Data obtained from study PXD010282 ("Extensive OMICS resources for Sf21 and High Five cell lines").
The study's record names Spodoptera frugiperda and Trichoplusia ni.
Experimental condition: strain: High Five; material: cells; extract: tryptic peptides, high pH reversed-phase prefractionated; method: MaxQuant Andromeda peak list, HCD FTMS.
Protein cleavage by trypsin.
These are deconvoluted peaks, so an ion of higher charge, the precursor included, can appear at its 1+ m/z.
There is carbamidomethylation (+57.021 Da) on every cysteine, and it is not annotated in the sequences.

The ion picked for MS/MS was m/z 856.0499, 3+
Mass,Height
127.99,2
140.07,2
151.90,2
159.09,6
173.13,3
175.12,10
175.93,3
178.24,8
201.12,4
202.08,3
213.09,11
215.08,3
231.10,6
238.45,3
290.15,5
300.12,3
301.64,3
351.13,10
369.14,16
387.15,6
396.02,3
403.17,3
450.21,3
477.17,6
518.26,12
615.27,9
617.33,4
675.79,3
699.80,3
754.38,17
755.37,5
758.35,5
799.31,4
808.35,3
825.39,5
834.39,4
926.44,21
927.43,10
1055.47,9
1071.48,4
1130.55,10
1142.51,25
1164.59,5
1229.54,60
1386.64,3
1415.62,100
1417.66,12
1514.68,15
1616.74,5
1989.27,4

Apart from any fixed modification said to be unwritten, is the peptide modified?
Modifications to report: none.

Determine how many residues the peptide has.
23 residues long.

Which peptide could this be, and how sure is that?
1. ETSSLNSTMTVWSSEGDHVEVDR [very strong, 99%]

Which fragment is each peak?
{"159.09": "imm. W", "173.13": "int(SL-CO)", "175.12": "y_1", "201.12": "int(SL)", "202.08": "int(NS)", "213.09": "b_2-H2O", "231.10": "b_2", "290.15": "y_2", "300.12": "b_3-H2O", "387.15": "b_4-H2O", "518.26": "y_4", "615.27": "y_11++", "617.33": "y_5", "699.80": "y_12-NH3++", "754.38": "y_6", "926.44": "y_8", "1055.47": "y_9", "1142.51": "y_10", "1229.54": "y_11", "1415.62": "y_12", "1514.68": "y_13"}